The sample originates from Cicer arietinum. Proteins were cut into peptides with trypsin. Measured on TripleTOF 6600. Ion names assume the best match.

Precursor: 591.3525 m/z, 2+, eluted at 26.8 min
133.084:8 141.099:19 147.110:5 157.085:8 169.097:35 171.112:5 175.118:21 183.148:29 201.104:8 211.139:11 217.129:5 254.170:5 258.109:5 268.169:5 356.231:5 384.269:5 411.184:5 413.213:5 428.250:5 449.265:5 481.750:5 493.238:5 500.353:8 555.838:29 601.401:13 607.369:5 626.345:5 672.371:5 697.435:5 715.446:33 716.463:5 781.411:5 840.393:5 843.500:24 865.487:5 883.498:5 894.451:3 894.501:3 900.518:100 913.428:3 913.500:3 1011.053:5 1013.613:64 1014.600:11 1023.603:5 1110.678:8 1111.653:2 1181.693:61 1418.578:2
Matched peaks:
b2: 169.097
int(LG): 171.112
y1: 175.118
int(LGQN): 413.213
int(NTVL): 428.250
y4: 500.353
y10 2+: 555.838
y5: 601.401
y6-H2O: 697.435
y6: 715.446
b8: 781.411
y7: 843.500
y8-NH3: 883.498
b9: 894.501
y8: 900.518
y9: 1013.613
precursor: 1181.693
Possible peptides: {"APLGQNTVLLR": 0.99}
Molecular formula: C52H92N16O15; Matched intensity: 66%; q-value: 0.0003